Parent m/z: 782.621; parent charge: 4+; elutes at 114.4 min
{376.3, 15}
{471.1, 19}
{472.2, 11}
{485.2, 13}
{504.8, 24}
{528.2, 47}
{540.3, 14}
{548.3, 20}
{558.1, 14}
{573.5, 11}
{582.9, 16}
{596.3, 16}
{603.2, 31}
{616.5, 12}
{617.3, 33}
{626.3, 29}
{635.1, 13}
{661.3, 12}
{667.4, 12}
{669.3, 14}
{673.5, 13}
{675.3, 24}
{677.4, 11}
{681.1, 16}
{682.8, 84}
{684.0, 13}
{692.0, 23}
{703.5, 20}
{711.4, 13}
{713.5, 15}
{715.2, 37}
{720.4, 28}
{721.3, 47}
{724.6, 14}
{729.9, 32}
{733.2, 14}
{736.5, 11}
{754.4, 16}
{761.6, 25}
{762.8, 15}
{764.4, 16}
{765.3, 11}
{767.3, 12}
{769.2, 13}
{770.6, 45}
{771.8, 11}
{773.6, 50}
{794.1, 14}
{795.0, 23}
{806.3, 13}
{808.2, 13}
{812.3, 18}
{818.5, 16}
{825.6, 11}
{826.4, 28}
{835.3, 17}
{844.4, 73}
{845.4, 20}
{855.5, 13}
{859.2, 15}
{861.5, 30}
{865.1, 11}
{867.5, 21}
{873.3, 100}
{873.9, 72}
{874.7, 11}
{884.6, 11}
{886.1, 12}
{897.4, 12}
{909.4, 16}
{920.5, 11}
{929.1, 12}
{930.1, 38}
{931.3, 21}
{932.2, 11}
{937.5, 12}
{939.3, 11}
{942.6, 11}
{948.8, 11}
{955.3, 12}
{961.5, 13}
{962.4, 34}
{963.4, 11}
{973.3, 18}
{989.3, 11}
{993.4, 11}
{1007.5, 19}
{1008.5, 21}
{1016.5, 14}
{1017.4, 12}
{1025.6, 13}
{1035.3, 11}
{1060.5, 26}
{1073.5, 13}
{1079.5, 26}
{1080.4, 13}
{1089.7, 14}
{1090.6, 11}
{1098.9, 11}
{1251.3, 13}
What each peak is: 471.1 (y5), 485.2 (b3-H2O), 528.2 (y6), 675.3 (y7), 729.9 (y14 2+), 770.6 (b14 2+), 873.3 (y17 2+), 909.4 (b7), 930.1 (y18 2+), 1008.5 (b8), 1060.5 (y10 or y21 2+), 1098.9 (b20 2+)
Call: (tmt)-GESFDSGVSSSIGTEPDSVEQQFGPGAAR, 99%
Monoisotopic mass: 3126.4581 Da; Explained intensity: 19%; Backbone bonds with an ion: 10 of 28; Organism: Homo sapiens; Residues the ladder does not order: G1-G7, G13-T14, P16-E20, P25-R29

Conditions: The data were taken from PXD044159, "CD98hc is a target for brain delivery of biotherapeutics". Organism of origin: Homo sapiens. The digesting enzyme was trypsin. Fragmentation was carried out by CID, with Orbitrap Fusion as the instrument. Fragment m/z values are accurate only to about 0.5.